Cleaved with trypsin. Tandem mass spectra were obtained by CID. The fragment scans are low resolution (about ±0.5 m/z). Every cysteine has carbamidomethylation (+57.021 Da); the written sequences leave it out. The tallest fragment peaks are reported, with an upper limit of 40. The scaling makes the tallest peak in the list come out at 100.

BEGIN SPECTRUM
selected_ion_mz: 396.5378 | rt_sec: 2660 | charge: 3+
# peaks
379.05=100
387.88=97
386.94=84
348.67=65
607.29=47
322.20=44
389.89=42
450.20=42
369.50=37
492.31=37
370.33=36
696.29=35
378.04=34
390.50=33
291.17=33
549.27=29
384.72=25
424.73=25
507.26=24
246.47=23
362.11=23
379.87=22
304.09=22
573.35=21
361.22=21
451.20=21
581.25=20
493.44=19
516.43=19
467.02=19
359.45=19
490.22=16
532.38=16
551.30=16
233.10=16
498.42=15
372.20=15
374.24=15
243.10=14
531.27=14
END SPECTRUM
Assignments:
ion	m/z
b4	379.05
y5 2+	348.67
b6	607.29
y2	322.20
y3	450.20
b7 2+	369.50
b5	492.31
y5	696.29
p-H2O 3+	390.50
y4 2+	291.17
b8-H2O 2+	424.73
b9 2+	507.26
b4 M+1	379.87
b6 2+ or y2-H2O	304.09
b4-H2O	361.22
y4	581.25
y8 2+	490.22
Top hit: HAGIIDMQFR
Conf.: confident
Lower-ranked matches: n/a
Calculated mass: 1186.5917 Da
Intensity explained: 50%
Bonds covered: 7 of 9
Observed mass: 1186.592 Da